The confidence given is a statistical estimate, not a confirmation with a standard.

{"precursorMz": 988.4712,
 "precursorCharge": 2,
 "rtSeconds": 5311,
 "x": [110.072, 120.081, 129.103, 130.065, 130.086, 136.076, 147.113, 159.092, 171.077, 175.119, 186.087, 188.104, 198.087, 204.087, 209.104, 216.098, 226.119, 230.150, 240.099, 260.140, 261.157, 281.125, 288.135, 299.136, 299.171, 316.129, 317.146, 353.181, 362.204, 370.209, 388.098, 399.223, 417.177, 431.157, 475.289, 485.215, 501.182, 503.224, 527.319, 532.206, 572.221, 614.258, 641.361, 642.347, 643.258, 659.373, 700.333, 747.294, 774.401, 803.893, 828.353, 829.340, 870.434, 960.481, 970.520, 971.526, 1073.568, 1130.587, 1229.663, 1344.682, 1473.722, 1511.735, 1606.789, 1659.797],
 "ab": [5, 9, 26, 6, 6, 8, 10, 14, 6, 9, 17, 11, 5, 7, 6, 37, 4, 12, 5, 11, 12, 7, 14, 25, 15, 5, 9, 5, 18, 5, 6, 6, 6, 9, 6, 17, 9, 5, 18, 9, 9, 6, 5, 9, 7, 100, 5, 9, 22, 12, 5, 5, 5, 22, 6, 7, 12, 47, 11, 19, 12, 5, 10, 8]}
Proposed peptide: NTTWEDVGLWDPSLTKN - 0.99
Modified residues: none
Source protein: Activity-dependent neuroprotector homeobox protein (ADNP, Q9H2P0)
Residues: 50-66
Taxon: Homo sapiens
Fragment matches: y2 261.16, y3 362.20, y4 475.29, y6 659.37, y7 774.40, y8 960.48, y9 1073.57, y10 1130.59, y11 1229.66, y12 1344.68, y13 1473.72, y14 1659.80, b2 216.10, b3 317.15, b4 503.22, b6 747.29, y6-H2O 641.36, y6-NH3 642.35, b2-H2O 198.09, b3-H2O 299.14, b4-H2O 485.22, b5-H2O 614.26, b7-H2O 828.35, b7-NH3 829.34, a2 188.10, TK internal 230.15, TW-CO internal 260.14, TW internal 288.14, WE internal 316.13, PSLT internal 399.22, TWE internal 417.18, WED internal 431.16, PSLTK internal 527.32, TWED internal 532.21, immonium W 159.09

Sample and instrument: Sample from Homo sapiens. Sample details: material: bladder tissue; method: LC-MS/MS, Q Exactive HF. Tandem mass spectra were obtained by HCD.